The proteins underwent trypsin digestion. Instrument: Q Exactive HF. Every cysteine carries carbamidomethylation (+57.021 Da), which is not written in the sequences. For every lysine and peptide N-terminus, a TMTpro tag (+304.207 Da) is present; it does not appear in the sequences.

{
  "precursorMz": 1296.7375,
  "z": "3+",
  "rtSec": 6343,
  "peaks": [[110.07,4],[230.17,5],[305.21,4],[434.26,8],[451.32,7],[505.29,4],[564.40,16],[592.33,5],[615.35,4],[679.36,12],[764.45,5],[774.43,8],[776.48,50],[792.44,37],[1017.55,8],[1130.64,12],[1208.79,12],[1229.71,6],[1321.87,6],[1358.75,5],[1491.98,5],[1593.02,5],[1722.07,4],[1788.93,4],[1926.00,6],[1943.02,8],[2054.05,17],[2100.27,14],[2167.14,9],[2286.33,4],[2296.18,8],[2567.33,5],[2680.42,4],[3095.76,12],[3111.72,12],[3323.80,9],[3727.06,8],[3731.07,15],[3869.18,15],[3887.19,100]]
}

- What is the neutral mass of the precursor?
  Subtract 1.00728 from the m/z and multiply the result by 3: 3887.191 Da.

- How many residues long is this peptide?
  27 residues.

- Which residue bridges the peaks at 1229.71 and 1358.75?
  They sit 129.04 apart, and that matches glutamate (E) (residue mass 129.04).

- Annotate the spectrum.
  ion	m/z
y1 +K	451.32
y2 +L	564.40
y4 +PD	776.48
y5 +K	1208.79
y6 +L	1321.87
y8 +GL	1491.98
y9 +T	1593.02
y10 +E	1722.07
y13 +HQI	2100.27
y15 +AD	2286.33
b1 +E	434.26
b2 +A	505.29
b3 +S	592.33
b4 +S	679.36
b5 +L	792.44
b7 +PQ	1017.55
b8 +L	1130.64
b9 +V	1229.71
b10 +E	1358.75
b14	1788.93
b15 +H	1926.00
b16 +Q	2054.05
b17 +I	2167.14
b18 +E	2296.18
b21 +TGL	2567.33
b22 +L	2680.42
b5-H2O	774.43
a5	764.45
immonium H	110.07
cleaved tag	305.21

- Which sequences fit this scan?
  EASSLPQLVEMIADHQIETGLLKPDLK (prob. 0.99)